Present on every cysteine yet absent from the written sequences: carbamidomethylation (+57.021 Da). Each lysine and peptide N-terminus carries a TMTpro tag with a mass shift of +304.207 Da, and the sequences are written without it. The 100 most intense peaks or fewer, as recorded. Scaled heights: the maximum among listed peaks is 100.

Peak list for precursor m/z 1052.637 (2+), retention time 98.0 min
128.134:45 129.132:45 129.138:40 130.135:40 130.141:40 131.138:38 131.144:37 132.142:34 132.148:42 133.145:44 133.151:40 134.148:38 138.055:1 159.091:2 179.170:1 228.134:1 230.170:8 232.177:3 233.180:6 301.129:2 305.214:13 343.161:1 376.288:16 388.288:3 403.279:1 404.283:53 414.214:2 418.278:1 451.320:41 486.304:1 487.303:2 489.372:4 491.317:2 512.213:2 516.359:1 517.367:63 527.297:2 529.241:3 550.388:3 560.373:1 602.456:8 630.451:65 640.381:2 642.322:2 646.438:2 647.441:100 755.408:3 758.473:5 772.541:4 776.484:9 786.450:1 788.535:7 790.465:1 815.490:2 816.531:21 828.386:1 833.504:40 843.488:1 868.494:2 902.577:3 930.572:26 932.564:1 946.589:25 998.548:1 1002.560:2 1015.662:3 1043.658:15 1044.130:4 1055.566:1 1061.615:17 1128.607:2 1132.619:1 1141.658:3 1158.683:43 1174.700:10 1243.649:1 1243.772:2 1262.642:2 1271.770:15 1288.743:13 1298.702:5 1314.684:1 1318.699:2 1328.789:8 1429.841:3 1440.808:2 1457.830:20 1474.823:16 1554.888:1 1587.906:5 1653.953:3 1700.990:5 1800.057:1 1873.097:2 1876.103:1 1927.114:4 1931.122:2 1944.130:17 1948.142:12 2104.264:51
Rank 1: VLIWNLDIGEPVK, probability 0.99
Modifications: only the fixed ones; Elemental formula: C87[13C]14H164N18[15N]4O25; Theoretical neutral mass: 2103.2589 Da; Explained intensity: 92%; Bonds covered: 12 of 12; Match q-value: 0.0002; Source protein: Coronin (Coro2b, F1LMV9); Order not fixed by the main ion series: none
Interpreted peaks:
- reporter, 128.13
- reporter, 129.13
- reporter, 129.14
- reporter, 130.14
- reporter, 130.14
- reporter, 131.14
- reporter, 131.14
- reporter, 132.14
- reporter, 132.15
- reporter, 133.15
- reporter, 133.15
- reporter, 134.15
- immonium W, 159.09
- int. NL, 228.13
- int. WN, 301.13
- tag ion, 305.21
- int. NLD, 343.16
- a1, 376.29
- b1, 404.28
- int. IWN, 414.21
- y1, 451.32
- a2, 489.37
- b2, 517.37
- int. LIWN, 527.30
- int. WNLD, 529.24
- y2, 550.39
- a3, 602.46
- b3, 630.45
- y3, 647.44
- y4-H2O, 758.47
- y4, 776.48
- a4, 788.54
- y5-H2O, 815.49
- b4, 816.53
- y5, 833.50
- a5, 902.58
- b5, 930.57
- y6, 946.59
- a6, 1015.66
- b6, 1043.66
- prec-NH3++, 1044.13
- y7, 1061.62
- b7-NH3, 1141.66
- b7, 1158.68
- y8, 1174.70
- a8, 1243.77
- b8, 1271.77
- y9, 1288.74
- b9, 1328.79
- a10, 1429.84
- b10-NH3, 1440.81
- b10, 1457.83
- y10, 1474.82
- b11, 1554.89
- y11, 1587.91
- b12, 1653.95
- y12, 1700.99
- prec, 2104.26

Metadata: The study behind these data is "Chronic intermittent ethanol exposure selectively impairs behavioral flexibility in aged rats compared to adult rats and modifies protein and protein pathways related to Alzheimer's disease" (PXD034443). Organism: Rattus norvegicus. Sample details: material: hippocampus; time: aged (70 weeks old at start); tmt mix: ethanol gavage and water gavage rats; fraction: 16. The digesting enzyme was trypsin. Spectra from Q Exactive HF.